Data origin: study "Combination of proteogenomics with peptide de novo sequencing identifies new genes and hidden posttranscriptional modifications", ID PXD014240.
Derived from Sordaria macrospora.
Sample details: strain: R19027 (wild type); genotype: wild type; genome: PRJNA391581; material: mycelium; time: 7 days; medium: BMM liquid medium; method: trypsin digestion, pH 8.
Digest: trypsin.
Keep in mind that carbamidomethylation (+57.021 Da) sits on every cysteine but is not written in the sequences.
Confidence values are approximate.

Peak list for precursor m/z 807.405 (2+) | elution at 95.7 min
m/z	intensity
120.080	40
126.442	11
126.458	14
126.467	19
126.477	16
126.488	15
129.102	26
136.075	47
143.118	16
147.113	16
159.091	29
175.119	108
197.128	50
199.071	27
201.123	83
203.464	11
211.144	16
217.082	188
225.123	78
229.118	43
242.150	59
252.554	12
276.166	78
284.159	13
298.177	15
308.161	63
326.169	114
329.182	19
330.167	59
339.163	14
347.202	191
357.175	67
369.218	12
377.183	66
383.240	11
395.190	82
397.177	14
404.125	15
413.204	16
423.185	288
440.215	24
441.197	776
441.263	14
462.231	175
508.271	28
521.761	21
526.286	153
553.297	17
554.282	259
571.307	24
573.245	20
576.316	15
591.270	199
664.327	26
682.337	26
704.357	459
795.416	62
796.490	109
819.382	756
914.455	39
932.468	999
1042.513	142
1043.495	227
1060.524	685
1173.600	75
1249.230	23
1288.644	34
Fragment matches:
175.119	y1
197.128	a2
199.071	internal TD-18
201.123	internal DL-28
217.082	internal TD
225.123	b2
229.118	internal DL
242.150	internal LQ
276.166	y2
298.177	a3
308.161	b3-18
326.169	b3
330.167	internal LTD
347.202	y3
357.175	internal DLQ
413.204	a4
423.185	b4-18
441.197	b4
462.231	y4
521.761	y9-18^2
526.286	a5
554.282	b5
591.270	y5
664.327	b6-18
682.337	b6
704.357	y6
795.416	b7
819.382	y7
914.455	y8-18
932.468	y8
1042.513	y9-18
1043.495	y9-17
1060.524	y9
1173.600	y10
1288.644	y11
Sequence: (-17.03)-QLTDLQLDLEDATR (0.99)
Mods: cyclisation to pyroglutamate on the N-terminus | Chemical formula: C68H112N18O27 | Calculated monoisotopic mass: 1612.7944 Da | Bonds covered: 12 of 13 | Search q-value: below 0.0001 | Organism: Sordaria macrospora | Precursor neutral mass: 1612.795 Da | Stretches of unproven order: Q1-L2